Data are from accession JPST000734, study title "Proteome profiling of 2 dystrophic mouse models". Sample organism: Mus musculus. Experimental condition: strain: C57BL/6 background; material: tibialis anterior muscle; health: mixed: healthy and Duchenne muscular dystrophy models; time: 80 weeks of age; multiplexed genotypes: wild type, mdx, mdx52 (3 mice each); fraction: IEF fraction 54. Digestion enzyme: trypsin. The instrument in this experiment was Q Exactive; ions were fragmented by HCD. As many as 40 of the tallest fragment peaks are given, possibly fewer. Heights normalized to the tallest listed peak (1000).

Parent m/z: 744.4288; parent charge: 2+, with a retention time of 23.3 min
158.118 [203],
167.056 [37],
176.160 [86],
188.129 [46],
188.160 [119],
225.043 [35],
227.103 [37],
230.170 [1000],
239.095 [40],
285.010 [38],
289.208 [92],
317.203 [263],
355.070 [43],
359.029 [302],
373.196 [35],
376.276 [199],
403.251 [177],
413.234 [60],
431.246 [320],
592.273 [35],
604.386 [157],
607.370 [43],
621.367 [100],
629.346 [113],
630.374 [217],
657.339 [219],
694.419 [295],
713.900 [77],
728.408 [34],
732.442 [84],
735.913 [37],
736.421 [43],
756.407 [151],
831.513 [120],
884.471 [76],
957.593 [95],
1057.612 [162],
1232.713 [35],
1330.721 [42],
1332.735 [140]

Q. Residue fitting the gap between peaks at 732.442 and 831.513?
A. Here the gap is 99.071, a match for valine (V) with its residue mass of 99.068.

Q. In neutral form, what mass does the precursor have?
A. 1486.843 Da, i.e. (m/z − 1.00728) × 2.

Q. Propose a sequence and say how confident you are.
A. (tmt)-SNPEVQK(succ)K(tmt) (confidence 90%)

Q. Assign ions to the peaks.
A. 230.170 is intact tag, 289.208 is a1, 317.203 is b1, 376.276 is y1, 403.251 is a2, 413.234 is b2-H2O, 431.246 is b2, 604.386 is y2, 629.346 is a4, 657.339 is b4, 732.442 is y3, 735.913 is prec-NH3++, 736.421 is prec-NH3++ isotope, 756.407 is b5, 831.513 is y4, 884.471 is b6, 1057.612 is y6

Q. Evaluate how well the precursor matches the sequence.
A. By calculation the m/z is 744.4271, which means an error of +2.2 ppm.